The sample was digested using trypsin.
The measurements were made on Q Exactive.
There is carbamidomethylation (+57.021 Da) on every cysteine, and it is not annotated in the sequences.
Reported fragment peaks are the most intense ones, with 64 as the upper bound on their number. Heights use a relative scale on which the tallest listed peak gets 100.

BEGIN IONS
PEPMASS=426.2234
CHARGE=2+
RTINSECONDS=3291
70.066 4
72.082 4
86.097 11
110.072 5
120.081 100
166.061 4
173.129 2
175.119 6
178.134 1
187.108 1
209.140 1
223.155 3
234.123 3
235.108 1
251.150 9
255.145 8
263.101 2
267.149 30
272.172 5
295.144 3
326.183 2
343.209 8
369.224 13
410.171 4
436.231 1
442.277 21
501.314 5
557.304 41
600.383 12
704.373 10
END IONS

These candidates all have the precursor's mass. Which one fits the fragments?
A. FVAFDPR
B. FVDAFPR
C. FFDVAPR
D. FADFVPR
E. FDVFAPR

C, peptide FFDVAPR. Matched b and y ions by option: 3 for A, 3 for B, 8 for C, 3 for D and 5 for E.

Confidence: high
Assigned peaks:
120.081: imm F
557.304: y5
267.149: a2
442.277: y4
704.373: y6
343.209: y3
255.145: y2-17
175.119: y1
272.172: y2
410.171: b3
70.066: imm P
72.082: imm V
295.144: b2
263.101: internal FD
326.183: y3-17
235.108: internal FD-28